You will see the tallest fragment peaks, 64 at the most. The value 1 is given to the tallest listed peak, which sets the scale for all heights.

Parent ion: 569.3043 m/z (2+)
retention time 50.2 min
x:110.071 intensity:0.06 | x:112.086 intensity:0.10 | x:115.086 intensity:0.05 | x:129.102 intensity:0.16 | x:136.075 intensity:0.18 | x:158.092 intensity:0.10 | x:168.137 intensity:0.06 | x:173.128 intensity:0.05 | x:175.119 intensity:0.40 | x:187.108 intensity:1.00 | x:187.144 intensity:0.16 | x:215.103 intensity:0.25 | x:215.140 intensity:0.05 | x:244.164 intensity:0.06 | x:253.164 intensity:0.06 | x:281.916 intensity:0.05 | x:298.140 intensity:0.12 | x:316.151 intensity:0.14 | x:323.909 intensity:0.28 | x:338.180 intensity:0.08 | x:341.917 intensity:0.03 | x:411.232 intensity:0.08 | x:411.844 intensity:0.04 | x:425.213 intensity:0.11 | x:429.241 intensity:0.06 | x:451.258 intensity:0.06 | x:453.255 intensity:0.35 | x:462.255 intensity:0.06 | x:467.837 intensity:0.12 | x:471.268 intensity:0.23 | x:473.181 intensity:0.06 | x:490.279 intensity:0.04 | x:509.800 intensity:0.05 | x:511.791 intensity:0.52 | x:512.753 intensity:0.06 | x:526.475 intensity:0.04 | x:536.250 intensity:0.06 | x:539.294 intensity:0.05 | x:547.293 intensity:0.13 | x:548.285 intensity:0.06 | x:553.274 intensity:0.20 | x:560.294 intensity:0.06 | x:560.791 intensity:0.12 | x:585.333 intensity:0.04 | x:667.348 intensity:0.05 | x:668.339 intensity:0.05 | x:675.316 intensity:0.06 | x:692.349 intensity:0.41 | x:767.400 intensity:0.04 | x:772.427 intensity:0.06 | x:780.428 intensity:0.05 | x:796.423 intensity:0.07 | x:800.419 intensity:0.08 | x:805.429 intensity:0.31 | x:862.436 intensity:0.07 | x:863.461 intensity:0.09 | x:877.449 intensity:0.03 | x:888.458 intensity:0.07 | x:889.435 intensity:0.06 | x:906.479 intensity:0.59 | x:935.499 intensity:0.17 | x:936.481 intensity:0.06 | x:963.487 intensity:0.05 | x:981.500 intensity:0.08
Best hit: DVTIRQSYR [0.99]
Modifications: none
Calculated monoisotopic mass: 1136.5938 Da
Share of listed intensity explained: 69%
Backbone bonds with an ion: 8 of 8
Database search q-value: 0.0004
Taxon: Homo sapiens
Observed mass: 1136.594 Da
Residues whose order the peaks leave open: none
Peak labels:
x:110.071 intensity:0.06 assignment:? | x:112.086 intensity:0.10 assignment:imm(R-NH3) | x:115.086 intensity:0.05 assignment:? | x:129.102 intensity:0.16 assignment:? | x:136.075 intensity:0.18 assignment:imm(Y) | x:158.092 intensity:0.10 assignment:y1-NH3 | x:168.137 intensity:0.06 assignment:? | x:173.128 intensity:0.05 assignment:? | x:175.119 intensity:0.40 assignment:y1 | x:187.108 intensity:1.00 assignment:a2 | x:187.144 intensity:0.16 assignment:internal-TI-CO | x:215.103 intensity:0.25 assignment:b2 | x:215.140 intensity:0.05 assignment:internal-TI | x:244.164 intensity:0.06 assignment:? | x:253.164 intensity:0.06 assignment:? | x:281.916 intensity:0.05 assignment:? | x:298.140 intensity:0.12 assignment:b3-H2O | x:316.151 intensity:0.14 assignment:b3 | x:323.909 intensity:0.28 assignment:? | x:338.180 intensity:0.08 assignment:y2 | x:341.917 intensity:0.03 assignment:? | x:411.232 intensity:0.08 assignment:? | x:411.844 intensity:0.04 assignment:? | x:425.213 intensity:0.11 assignment:y3 | x:429.241 intensity:0.06 assignment:b4 | x:451.258 intensity:0.06 assignment:? | x:453.255 intensity:0.35 assignment:y7-H2O++ | x:462.255 intensity:0.06 assignment:y7++ | x:467.837 intensity:0.12 assignment:? | x:471.268 intensity:0.23 assignment:? | x:473.181 intensity:0.06 assignment:? | x:490.279 intensity:0.04 assignment:? | x:509.800 intensity:0.05 assignment:? | x:511.791 intensity:0.52 assignment:y8++ | x:512.753 intensity:0.06 assignment:? | x:526.475 intensity:0.04 assignment:? | x:536.250 intensity:0.06 assignment:y4-NH3 | x:539.294 intensity:0.05 assignment:? | x:547.293 intensity:0.13 assignment:? | x:548.285 intensity:0.06 assignment:? | x:553.274 intensity:0.20 assignment:y4 | x:560.294 intensity:0.06 assignment:p-H2O++ | x:560.791 intensity:0.12 assignment:p-NH3++ | x:585.333 intensity:0.04 assignment:b5 | x:667.348 intensity:0.05 assignment:? | x:668.339 intensity:0.05 assignment:? | x:675.316 intensity:0.06 assignment:? | x:692.349 intensity:0.41 assignment:y5-NH3 | x:767.400 intensity:0.04 assignment:? | x:772.427 intensity:0.06 assignment:a7 | x:780.428 intensity:0.05 assignment:? | x:796.423 intensity:0.07 assignment:? | x:800.419 intensity:0.08 assignment:b7 | x:805.429 intensity:0.31 assignment:y6-NH3 | x:862.436 intensity:0.07 assignment:? | x:863.461 intensity:0.09 assignment:? | x:877.449 intensity:0.03 assignment:? | x:888.458 intensity:0.07 assignment:? | x:889.435 intensity:0.06 assignment:? | x:906.479 intensity:0.59 assignment:y7-NH3 | x:935.499 intensity:0.17 assignment:a8 | x:936.481 intensity:0.06 assignment:? | x:963.487 intensity:0.05 assignment:b8 | x:981.500 intensity:0.08 assignment:?

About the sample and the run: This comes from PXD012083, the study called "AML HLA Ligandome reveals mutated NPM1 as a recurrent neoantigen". The sample was prepared from Homo sapiens. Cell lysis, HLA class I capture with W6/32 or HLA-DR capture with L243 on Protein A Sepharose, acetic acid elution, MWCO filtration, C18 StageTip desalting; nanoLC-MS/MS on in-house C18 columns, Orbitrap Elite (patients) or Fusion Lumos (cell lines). Sample details: material: peripheral blood mononuclear cells; clinical group: acute myeloid leukemia; extract: HLA-bound peptides (immunoprecipitation). Sample preparation did not include digestion with a protease. The data were collected using HCD fragmentation.